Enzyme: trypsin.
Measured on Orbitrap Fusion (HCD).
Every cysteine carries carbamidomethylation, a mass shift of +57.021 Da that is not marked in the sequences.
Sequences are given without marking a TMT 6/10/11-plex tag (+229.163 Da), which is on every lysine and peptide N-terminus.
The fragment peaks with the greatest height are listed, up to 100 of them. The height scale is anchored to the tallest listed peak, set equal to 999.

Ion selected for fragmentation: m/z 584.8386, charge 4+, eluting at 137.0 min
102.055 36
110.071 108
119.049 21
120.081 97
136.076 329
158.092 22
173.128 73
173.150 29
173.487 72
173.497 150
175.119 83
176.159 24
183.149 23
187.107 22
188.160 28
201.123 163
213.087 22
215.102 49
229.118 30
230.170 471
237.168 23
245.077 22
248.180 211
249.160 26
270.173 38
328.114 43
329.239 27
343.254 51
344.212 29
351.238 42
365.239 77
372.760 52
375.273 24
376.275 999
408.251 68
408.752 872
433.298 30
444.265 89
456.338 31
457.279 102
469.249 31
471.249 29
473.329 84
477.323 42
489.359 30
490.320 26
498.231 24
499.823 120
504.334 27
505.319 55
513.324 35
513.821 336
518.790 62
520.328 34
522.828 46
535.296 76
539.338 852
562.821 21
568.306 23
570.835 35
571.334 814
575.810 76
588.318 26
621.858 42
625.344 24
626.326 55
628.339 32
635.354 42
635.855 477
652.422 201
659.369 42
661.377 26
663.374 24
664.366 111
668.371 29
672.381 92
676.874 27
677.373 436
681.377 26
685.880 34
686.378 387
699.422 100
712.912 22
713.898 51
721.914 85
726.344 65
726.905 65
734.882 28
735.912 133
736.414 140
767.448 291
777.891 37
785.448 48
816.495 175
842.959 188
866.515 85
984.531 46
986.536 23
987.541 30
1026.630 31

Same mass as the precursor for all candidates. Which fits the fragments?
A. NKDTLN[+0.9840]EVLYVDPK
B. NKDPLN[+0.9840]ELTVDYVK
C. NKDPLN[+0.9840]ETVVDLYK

C

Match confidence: 98%
Marked peaks: y1 = 376.275, b3 2+ = 408.752, y2 = 539.338, b6 2+ = 571.334, b7 2+ = 635.855, whole tag = 230.170, b8-H2O 2+ = 677.373, b8 2+ = 686.378, b5 2+ = 513.821, imm Y = 136.076, y4 = 767.448, y3 = 652.422, b11 2+ = 842.959, b3 = 816.495, int(TV) = 201.123, b9 2+ M+1 = 736.414, b9 2+ = 735.912, b4 2+ = 457.279, y5 = 866.515, int(TV-CO) = 173.128, b9-H2O 2+ = 726.905, int(VD) = 215.102, b10 2+ = 785.448, b2 2+ = 351.238, y2 2+ = 270.173, imm E = 102.055, b5 = 1026.630, int(LN[+0.9840]) = 229.118, b1 = 344.212, int(DP) = 213.087, int(N[+0.9840]E) = 245.077, int(VD-CO) = 187.107, b6-NH3 2+ = 562.821